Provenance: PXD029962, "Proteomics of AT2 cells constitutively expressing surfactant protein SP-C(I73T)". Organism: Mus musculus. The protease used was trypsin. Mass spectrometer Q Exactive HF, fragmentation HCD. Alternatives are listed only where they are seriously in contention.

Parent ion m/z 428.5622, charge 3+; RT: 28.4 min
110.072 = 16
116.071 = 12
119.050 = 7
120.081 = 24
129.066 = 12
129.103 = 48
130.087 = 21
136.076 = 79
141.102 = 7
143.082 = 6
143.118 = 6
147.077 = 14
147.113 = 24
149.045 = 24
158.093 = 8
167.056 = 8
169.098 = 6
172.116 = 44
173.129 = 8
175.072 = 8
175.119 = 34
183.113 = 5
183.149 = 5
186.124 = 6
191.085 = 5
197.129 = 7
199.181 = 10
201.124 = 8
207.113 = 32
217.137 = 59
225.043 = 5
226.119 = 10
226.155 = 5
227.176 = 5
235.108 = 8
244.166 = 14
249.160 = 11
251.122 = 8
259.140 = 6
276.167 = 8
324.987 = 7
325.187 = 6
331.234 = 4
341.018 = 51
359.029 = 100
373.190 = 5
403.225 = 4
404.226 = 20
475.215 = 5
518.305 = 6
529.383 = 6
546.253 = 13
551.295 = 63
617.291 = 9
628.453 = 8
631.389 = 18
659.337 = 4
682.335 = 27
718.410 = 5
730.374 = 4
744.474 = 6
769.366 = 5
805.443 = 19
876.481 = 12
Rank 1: MIYASSK[Carbamidomethyl]DAIK, 70%
Precursor neutral mass: 1282.665 Da
Explained peaks: 129.10 [y1-H2O]; 130.09 [y1-NH3]; 136.08 [immonium Y]; 147.11 [y1]; 217.14 [a2]; 331.23 [y3]; 403.23 [y7++]; 475.22 [internal SSK[Carbamidomethyl]D]; 718.41 [y6]; 805.44 [y7]; 876.48 [y8]